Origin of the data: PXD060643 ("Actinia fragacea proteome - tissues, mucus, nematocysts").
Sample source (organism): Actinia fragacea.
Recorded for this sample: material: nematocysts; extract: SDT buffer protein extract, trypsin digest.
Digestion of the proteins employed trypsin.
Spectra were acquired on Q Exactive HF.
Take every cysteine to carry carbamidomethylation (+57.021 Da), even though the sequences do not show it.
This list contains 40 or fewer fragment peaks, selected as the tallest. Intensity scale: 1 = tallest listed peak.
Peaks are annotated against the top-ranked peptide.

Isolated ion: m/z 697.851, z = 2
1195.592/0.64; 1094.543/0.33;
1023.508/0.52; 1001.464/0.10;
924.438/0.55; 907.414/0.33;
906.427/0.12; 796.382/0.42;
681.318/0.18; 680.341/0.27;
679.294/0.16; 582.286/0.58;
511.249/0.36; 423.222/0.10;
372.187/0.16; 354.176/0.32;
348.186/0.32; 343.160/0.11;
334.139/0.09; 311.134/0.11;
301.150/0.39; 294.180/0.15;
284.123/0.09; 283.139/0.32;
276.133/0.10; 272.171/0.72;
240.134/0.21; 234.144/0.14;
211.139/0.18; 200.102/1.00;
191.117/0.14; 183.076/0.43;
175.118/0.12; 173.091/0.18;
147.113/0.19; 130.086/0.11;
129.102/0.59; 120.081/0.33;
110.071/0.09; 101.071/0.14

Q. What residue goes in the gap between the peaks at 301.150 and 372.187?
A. Gap of 71.037 observed, consistent with residue mass 71.037 for alanine (A).

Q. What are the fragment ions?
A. {"147.113": "y1 +K", "234.144": "y2 +S", "348.186": "y3 +N", "511.249": "y4 +Y", "582.286": "y5 +A", "796.382": "y7 +DV", "924.438": "y8 +Q", "1023.508": "y9 +V", "1094.543": "y10 +A", "1195.592": "y11 +T", "200.102": "b2 +AQ", "301.150": "b3 +T", "372.187": "b4 +A", "129.102": "y1-H2O", "130.086": "y1-NH3", "906.427": "y8-H2O", "907.414": "y8-NH3", "183.076": "b2-NH3", "283.139": "b3-H2O", "284.123": "b3-NH3", "354.176": "b4-H2O", "173.091": "internal TA", "343.160": "internal VQD", "101.071": "Q immonium"}

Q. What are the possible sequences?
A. AQTAVQDVAYNSK (99%)

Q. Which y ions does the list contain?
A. y1, y2, y3, y4, y5, y7, y8, y9, y10 and y11.

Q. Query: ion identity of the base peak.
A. The peak at m/z 200.102 is assigned to b2, which represents the first 2 residues (AQ), charge 1+.

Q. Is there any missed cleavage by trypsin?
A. Zero missed sites.